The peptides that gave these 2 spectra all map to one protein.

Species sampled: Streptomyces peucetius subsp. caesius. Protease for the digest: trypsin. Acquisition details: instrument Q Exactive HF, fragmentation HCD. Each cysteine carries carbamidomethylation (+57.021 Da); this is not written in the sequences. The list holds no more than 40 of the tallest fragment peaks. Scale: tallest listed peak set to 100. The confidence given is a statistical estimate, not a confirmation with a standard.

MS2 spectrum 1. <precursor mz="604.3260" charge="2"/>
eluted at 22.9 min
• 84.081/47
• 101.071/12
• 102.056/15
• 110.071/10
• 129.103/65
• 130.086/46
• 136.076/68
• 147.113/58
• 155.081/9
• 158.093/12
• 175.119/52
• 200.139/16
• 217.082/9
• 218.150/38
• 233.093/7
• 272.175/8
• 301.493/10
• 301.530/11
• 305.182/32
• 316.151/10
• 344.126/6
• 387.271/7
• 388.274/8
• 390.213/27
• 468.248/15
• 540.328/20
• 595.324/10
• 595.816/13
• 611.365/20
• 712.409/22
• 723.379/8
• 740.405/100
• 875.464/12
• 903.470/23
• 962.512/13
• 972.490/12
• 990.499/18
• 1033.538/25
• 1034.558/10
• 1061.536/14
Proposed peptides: {"RAGIAAAEYSAK": 0.99}
Identified fragments: 147.113 y(1)+; 218.150 y(2)+; 305.182 y(3)+; 468.248 y(4)+; 540.328 b(6)+; 611.365 b(7)+; 740.405 b(8)+; 903.470 b(9)+; 990.499 b(10)+; 1061.536 b(11)+; 129.103 y(1)-H2O+; 130.086 y(1)-NH3+; 200.139 y(2)-H2O+; 1033.538 y(11)-H2O+; 723.379 b(8)-NH3+; 972.490 b(10)-H2O+; 712.409 a(8)+; 962.512 a(10)+; 595.324 precursor-H2O++; 595.816 precursor-NH3++; 84.081 imm. K-NH3; 102.056 imm. E; 136.076 imm. Y

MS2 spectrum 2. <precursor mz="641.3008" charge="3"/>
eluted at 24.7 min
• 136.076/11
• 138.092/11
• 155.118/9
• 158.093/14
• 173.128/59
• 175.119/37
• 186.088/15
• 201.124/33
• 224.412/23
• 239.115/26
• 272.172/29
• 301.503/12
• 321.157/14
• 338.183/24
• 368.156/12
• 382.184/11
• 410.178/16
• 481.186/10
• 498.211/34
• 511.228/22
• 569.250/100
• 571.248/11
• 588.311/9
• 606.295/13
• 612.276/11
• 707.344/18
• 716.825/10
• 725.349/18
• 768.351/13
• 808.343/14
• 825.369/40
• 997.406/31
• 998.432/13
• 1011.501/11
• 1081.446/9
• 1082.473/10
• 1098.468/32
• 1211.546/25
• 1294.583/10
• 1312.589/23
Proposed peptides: {"VTSNAHTLTGDGQAACYR": 0.99}
Identified fragments: 175.119 y(1)+; 338.183 y(2)+; 498.211 y(3)+; 569.250 y(4)+; 768.351 y(6)+; 825.369 y(7)+; 997.406 y(9)+; 1098.468 y(10)+; 1211.546 y(11)+; 1312.589 y(12)+; 201.124 b(2)+; 158.093 y(1)-NH3+; 321.157 y(2)-NH3+; 481.186 y(3)-NH3+; 808.343 y(7)-NH3+; 1081.446 y(10)-NH3+; 1294.583 y(12)-H2O+; 716.825 y(13)-NH3++; 173.128 a(2)+; 186.088 NA internal; 239.115 HT internal; 410.178 SNAH internal; 136.076 imm. Y

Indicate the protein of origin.
Succinate dehydrogenase flavoprotein subunit (sdhA, A0ABY6ICP4).

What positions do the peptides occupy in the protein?
VTSNAHTLTGDGQAACYR (211-228), RAGIAAAEYSAK (409-420).

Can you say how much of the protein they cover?
They cover 30 of 584 residues (5%).